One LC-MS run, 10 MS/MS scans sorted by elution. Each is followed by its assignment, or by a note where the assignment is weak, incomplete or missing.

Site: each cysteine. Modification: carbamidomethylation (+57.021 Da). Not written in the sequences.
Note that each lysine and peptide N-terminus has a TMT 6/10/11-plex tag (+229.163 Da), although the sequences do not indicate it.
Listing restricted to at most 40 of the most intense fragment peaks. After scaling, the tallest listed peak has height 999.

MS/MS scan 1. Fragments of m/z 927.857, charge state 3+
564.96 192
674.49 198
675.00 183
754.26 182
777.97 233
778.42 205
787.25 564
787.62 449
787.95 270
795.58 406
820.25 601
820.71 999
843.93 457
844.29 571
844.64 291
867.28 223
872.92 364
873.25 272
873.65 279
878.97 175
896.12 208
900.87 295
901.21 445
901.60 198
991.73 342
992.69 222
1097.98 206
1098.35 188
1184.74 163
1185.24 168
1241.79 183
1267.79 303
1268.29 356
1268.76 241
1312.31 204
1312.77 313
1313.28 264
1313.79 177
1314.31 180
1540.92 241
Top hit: no confident match
Observed mass: 2780.549 Da

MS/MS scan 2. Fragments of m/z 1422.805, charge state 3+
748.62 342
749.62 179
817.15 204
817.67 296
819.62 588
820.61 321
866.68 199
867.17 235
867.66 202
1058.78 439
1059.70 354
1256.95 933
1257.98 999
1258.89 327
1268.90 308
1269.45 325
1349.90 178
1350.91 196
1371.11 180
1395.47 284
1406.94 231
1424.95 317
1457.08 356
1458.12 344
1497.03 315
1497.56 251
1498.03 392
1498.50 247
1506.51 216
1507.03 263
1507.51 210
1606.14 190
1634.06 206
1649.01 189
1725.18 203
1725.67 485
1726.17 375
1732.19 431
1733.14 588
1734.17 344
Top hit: NSFGLAPAAPLQVHVPLSPNQTVEISLPLNTVGSVLK [60%]
Observed mass: 4265.393 Da
Ions assigned: 748.62 = b(5) | 749.62 = b(5) isotope | 817.15 = b(14)²⁺ | 819.62 = b(6) | 820.61 = b(6) isotope | 866.68 = b(15)²⁺ | 1058.78 = b(9) | 1059.70 = b(9) isotope | 1256.95 = y(10) | 1268.90 = b(11) | 1457.08 = y(12) | 1458.12 = y(12) isotope | 1497.03 = b(27)-H2O²⁺ | 1732.19 = b(15)

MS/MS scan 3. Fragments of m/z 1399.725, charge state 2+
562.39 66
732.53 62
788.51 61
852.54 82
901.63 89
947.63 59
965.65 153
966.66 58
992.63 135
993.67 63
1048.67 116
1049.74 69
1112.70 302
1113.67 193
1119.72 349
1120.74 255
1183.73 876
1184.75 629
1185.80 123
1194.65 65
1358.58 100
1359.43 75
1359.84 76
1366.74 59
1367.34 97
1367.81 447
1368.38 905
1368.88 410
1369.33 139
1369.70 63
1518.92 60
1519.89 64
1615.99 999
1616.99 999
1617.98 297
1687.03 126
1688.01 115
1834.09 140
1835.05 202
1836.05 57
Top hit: FM[+15.9949]VQTIFAPPNISDMEAVWK [90%]
Source protein: Vesicle-associated membrane protein-associated protein A (Vapa, Q9WV55); Location: 95-114; Observed mass: 2797.435 Da; Order taken from the database: F1-T5, P10-I12, S13-D14, M15-E16, A17-V18, W19-K20
Ions assigned: 562.39 = y(2) | 732.53 = y(4) | 852.54 = b(5) | 947.63 = b(6)-H2O | 965.65 = b(6) | 966.66 = b(6) isotope | 992.63 = y(6) | 993.67 = y(6) isotope | 1112.70 = b(7) | 1113.67 = b(7) isotope | 1183.73 = b(8) | 1184.75 = b(8) isotope | 1194.65 = y(8) | 1359.84 = b(10)-H2O | 1518.92 = y(11) | 1519.89 = y(11) isotope | 1615.99 = y(12) | 1616.99 = y(12) isotope | 1687.03 = y(13) | 1688.01 = y(13) isotope | 1834.09 = y(14)

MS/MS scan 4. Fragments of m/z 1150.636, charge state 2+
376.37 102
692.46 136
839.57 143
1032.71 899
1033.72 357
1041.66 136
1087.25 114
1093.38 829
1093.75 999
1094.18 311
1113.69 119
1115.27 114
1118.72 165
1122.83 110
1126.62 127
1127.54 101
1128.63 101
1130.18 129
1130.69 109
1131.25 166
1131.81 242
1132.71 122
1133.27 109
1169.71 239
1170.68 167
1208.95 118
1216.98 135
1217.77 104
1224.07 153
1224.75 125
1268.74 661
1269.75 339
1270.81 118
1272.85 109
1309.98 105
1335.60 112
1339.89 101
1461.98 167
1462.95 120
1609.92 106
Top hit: YWLFSNEVPGLFIEK [90%]
Source protein: Tyrosine-protein kinase BAZ1B (Baz1b, Q9Z277); Location: 913-927; Observed mass: 2299.257 Da; Order taken from the database: Y1-L3, S5-E7, P9-E14
Ions assigned: 376.37 = y(1) | 692.46 = b(3) | 839.57 = b(4) | 1032.71 = y(7) | 1033.72 = y(7) isotope | 1113.69 = y(8)-H2O | 1131.81 = y(8) | 1132.71 = y(8) isotope | 1169.71 = b(7) | 1170.68 = b(7) isotope | 1268.74 = b(8) | 1269.75 = b(8) isotope | 1461.98 = y(11) | 1462.95 = y(11) isotope

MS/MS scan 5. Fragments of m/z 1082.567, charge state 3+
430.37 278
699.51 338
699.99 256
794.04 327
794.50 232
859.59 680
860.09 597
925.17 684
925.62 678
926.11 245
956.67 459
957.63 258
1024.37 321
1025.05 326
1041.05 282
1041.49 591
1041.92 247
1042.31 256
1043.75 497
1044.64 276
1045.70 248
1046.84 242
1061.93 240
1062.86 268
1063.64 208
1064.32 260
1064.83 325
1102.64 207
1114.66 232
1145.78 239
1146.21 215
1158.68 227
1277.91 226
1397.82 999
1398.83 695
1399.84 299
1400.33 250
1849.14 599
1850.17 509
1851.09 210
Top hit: VGYWAEGLTLDTSIIPWASPSAGTLPASR [60%]
Observed mass: 3244.679 Da
Ions assigned: 430.37 = y(4) | 699.51 = y(14)²⁺ | 859.59 = y(9) | 925.17 = b(15)²⁺ | 956.67 = y(10) | 957.63 = y(10) isotope | 1043.75 = y(11) | 1044.64 = y(11) isotope | 1114.66 = y(12) | 1145.78 = b(19)²⁺ | 1397.82 = y(14) | 1398.83 = y(14) isotope | 1849.14 = b(15) | 1850.17 = b(15) isotope

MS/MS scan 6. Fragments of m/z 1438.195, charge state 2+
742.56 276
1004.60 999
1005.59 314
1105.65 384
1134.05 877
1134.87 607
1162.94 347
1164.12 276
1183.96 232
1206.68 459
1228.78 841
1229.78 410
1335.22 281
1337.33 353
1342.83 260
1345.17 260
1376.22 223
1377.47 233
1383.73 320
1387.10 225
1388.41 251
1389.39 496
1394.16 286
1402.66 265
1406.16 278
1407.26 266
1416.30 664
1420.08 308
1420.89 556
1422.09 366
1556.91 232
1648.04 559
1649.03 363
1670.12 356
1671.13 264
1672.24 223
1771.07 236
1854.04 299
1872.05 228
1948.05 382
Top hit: FFAFWGQDLNTLTTPLECGGESR [90%]
Source protein: Pyruvate dehydrogenase phosphatase regulatory subunit, mitochondrial (Pdpr, Q7TSQ8); Location: 717-739; Observed mass: 2874.375 Da; Order taken from the database: F1-F4, G6-D8, L9-N10, P15-R23
Ions assigned: 742.56 = b(4) | 1004.60 = y(9) | 1005.59 = y(9) isotope | 1105.65 = y(10) | 1206.68 = y(11) | 1228.78 = b(8) | 1229.78 = b(8) isotope | 1420.89 = y(13) | 1422.09 = y(13) isotope | 1556.91 = b(11) | 1648.04 = y(15) | 1649.03 = y(15) isotope | 1670.12 = b(12) | 1671.13 = b(12) isotope | 1771.07 = b(13) | 1854.04 = b(14)-H2O | 1872.05 = b(14) | 1948.05 = y(18)

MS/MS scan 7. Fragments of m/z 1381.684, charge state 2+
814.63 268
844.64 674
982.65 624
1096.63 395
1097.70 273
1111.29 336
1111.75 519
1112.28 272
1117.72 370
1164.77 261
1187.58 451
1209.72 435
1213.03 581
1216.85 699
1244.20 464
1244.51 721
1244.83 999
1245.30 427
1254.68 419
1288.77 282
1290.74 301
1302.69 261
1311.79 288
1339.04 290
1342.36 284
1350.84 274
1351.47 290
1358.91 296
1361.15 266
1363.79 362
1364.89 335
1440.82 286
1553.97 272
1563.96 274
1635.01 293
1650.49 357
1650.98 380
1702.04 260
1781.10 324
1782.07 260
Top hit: TQAVEYFGEWILNPSNYAFQR [90%]
Source protein: MAP kinase-activating death domain protein (Madd, Q80U28); Location: 544-564; Observed mass: 2761.353 Da; Order taken from the database: Q2-E9, P14-R21
Ions assigned: 982.65 = y(8) | 1096.63 = y(9) | 1209.72 = y(10) | 1216.85 = y(20)²⁺ | 1254.68 = b(9) | 1440.82 = b(10) | 1553.97 = b(11) | 1781.10 = b(13) | 1782.07 = b(13) isotope

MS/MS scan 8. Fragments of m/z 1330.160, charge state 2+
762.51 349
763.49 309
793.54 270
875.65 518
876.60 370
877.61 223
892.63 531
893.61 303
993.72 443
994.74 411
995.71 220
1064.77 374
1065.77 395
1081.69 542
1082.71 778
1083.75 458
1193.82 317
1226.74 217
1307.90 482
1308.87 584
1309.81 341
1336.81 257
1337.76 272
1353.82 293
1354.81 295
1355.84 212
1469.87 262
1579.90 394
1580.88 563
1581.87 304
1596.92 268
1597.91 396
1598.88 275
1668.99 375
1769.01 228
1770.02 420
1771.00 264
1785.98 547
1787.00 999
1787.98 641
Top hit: SMSINLPMSCLDSIALGFNFGR [90%]
Source protein: Microtubule-associated protein 2 (Map2, P20357); Location: 700-721; Observed mass: 2658.305 Da; Order taken from the database: S1-N5, P7-S9, L11-D12, S13-R22
Ions assigned: 762.51 = b(5) | 793.54 = y(7)-NH3 | 875.65 = b(6) | 876.60 = b(6) isotope | 1081.69 = y(10) | 1309.81 = y(12) | 1469.87 = y(13)

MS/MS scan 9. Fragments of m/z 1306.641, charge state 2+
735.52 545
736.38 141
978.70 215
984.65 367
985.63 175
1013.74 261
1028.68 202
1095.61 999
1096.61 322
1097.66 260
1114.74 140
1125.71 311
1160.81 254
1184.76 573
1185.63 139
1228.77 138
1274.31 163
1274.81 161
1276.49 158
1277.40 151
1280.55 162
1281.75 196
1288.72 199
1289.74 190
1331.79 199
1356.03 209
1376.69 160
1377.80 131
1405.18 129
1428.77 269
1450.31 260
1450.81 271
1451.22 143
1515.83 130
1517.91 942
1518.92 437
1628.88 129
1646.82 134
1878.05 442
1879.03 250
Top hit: GVAYDSSADWFSLGCMLFK [90%]
Source protein: Beta-adrenergic receptor kinase 1 (Grk2, Q99MK8); Location: 365-383; Observed mass: 2611.267 Da; Order taken from the database: G1-D5, S6-D9, G14-K19
Ions assigned: 735.52 = b(5) | 736.38 = b(5) isotope | 984.65 = y(6) | 985.63 = y(6) isotope | 1095.61 = b(9) | 1096.61 = b(9) isotope | 1184.76 = y(8) | 1185.63 = y(8) isotope | 1281.75 = b(10) | 1331.79 = y(9) | 1428.77 = b(11) | 1515.83 = b(12) | 1517.91 = y(10) | 1518.92 = y(10) isotope | 1628.88 = b(13) | 1878.05 = y(14) | 1879.03 = y(14) isotope

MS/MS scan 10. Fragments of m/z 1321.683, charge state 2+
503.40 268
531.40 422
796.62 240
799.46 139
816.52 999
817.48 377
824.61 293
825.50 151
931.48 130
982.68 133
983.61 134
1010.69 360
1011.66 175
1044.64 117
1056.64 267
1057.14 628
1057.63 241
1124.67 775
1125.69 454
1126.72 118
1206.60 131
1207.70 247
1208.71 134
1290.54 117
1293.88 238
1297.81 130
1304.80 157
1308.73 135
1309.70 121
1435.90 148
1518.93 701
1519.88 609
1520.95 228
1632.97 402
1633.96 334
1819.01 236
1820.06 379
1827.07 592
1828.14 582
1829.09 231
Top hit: GPFPPVWNPITYLDNNNLWR [90%]
Source protein: Amine oxidase [flavin-containing] B (Maob, Q8BW75); Location: 101-120; Observed mass: 2641.351 Da; Order taken from the database: G1-F3, P4-V6, P9-I10, N15-R20
Ions assigned: 503.40 = a(3) | 531.40 = b(3) | 796.62 = a(6) | 799.46 = y(6)-NH3 | 816.52 = y(6) | 817.48 = y(6) isotope | 824.61 = b(6) | 825.50 = b(6) isotope | 931.48 = y(7) | 982.68 = a(7) | 1010.69 = b(7) | 1011.66 = b(7) isotope | 1044.64 = y(8) | 1056.64 = y(17)²⁺ | 1124.67 = b(8) | 1125.69 = b(8) isotope | 1207.70 = y(9) | 1208.71 = y(9) isotope | 1308.73 = y(10) | 1309.70 = y(10) isotope | 1435.90 = b(11) | 1518.93 = y(12) | 1519.88 = y(12) isotope | 1632.97 = y(13) | 1633.96 = y(13) isotope | 1819.01 = y(14) | 1827.07 = b(14) | 1828.14 = b(14) isotope

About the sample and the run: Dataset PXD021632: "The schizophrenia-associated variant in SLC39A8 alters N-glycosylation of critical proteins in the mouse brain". Organism of origin: Mus musculus. Sample details: material: cerebral cortex; time: adult; extract: N-glycopeptides (HILIC and multi-lectin enrichment, PNGase F deglycosylated); fraction: 15. Digested with trypsin. Data were collected with CID fragmentation on Orbitrap Fusion Lumos. Fragment masses are of low resolution, good to about 0.5 m/z.